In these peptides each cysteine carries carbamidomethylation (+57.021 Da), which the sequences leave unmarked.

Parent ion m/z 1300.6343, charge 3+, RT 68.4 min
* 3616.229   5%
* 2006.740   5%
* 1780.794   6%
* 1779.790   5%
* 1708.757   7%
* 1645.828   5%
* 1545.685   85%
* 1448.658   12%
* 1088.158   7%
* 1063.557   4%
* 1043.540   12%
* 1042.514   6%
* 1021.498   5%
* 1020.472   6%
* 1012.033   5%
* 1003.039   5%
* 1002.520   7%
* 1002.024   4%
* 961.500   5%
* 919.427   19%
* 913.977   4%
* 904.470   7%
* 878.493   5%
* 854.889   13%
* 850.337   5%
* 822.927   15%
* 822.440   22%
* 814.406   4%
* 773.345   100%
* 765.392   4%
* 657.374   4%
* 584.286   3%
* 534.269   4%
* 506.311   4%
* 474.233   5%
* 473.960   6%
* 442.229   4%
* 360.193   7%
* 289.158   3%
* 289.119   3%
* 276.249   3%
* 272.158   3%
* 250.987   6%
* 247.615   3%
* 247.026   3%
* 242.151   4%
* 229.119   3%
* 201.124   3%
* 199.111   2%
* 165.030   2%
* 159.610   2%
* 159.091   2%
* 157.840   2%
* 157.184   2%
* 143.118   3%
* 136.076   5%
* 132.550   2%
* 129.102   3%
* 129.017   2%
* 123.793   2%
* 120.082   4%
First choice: GLAEALQMEVKPYNVYITVAYPPDTDTPGFAEENR as its M+1 isotope
Posterior probability: 90%
Theoretical neutral mass: 3897.8771 Da | From protein: 3-ketodihydrosphingosine reductase (KDSR, Q06136) | Organism: Homo sapiens | Neutral mass: 3898.881 Da (M+1 peak) | Stretches of unproven order: G1-A3, E4-A5, L6-M8, E9-V10, K11-V15, Y16-V19, P22-D26, P28-E33, N34-R35
Peak assignments: 120.082 -> immonium F | 136.076 -> immonium Y | 143.118 -> a2 | 201.124 -> int TV | 229.119 -> int EV | 242.151 -> b3 | 289.158 -> y2 | 442.229 -> b5 | 474.233 -> int PYNV | 773.345 -> y14^2+ | 814.406 -> b8 | 822.440 -> b15^2+ | 854.889 -> y15^2+ | 919.427 -> y8 | 1002.024 -> b18-H2O^2+ | 1002.520 -> b18-NH3^2+ | 1020.472 -> y9 | 1042.514 -> b10 | 1545.685 -> y14 | 1708.757 -> y15 | 1779.790 -> y16 | 1780.794 -> y16 isotope

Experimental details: Sampled organism(s): Homo sapiens. Proteolytic enzyme: trypsin. Fragmentation was done with HCD.